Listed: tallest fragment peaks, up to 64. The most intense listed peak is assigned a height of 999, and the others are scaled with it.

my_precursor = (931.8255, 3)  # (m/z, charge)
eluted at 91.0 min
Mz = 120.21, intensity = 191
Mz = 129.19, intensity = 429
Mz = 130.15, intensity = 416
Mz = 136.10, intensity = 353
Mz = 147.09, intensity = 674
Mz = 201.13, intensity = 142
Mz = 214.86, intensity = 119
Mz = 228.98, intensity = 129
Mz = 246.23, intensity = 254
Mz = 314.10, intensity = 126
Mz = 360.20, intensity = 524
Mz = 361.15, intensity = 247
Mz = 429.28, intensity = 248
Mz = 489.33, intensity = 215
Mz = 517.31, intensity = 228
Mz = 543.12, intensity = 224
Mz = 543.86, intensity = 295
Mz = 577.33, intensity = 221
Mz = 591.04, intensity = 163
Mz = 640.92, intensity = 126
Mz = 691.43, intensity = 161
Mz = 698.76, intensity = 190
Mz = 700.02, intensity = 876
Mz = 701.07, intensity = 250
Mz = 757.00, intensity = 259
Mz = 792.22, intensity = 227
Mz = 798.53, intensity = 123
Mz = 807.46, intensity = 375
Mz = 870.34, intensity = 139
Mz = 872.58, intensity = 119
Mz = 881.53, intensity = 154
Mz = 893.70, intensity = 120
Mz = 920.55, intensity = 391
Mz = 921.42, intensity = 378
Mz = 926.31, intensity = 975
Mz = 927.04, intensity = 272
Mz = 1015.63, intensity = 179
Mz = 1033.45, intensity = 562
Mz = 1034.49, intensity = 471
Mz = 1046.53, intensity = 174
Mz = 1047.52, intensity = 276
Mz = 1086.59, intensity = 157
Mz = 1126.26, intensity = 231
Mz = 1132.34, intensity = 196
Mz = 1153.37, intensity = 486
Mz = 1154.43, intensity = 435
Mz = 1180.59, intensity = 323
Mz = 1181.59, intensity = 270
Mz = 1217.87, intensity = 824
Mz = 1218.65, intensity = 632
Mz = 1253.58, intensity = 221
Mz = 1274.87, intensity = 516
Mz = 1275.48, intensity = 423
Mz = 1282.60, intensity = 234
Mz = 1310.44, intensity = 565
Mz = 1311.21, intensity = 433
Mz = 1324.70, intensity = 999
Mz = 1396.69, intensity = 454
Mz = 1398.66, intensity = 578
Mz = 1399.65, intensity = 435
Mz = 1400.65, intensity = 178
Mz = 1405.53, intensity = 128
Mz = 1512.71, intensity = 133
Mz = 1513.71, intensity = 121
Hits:
  YAGERVMLLFTNPTDVERLVEGGVK (prob. 50%)
  YAGERVMLLFTNPTDVERIVEGGVK (prob. 50%)
These differ only by I and L, which have the same mass.
Marked peaks, assuming the first: 120.21 (immonium F); 129.19 (y1-18); 136.10 (immonium Y); 147.09 (y1); 246.23 (y2); 360.20 (y4); 489.33 (y5); 517.31 (b9^2); 577.33 (b5); 591.04 (b10^2); 698.76 (b12^2 or b18^3); 700.02 (y13^2); 757.00 (y14^2); 798.53 (y15-18^2); 807.46 (y15^2 or b7); 920.55 (b8); 1015.63 (b9-18); 1033.45 (b9); 1034.49 (b9 iso1); 1047.52 (b18^2); 1153.37 (b20^2); 1180.59 (b10); 1181.59 (b10 iso1); 1217.87 (b21^2); 1253.58 (a11); 1274.87 (b23^2); 1398.66 (y13); 1399.65 (y13 iso1); 1512.71 (y14); 1513.71 (y14 iso1)

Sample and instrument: The peptides result from digestion with trypsin. MS2 spectra: HCD, acquired on Orbitrap Fusion. MS2 resolution: low (0.5 m/z tolerance).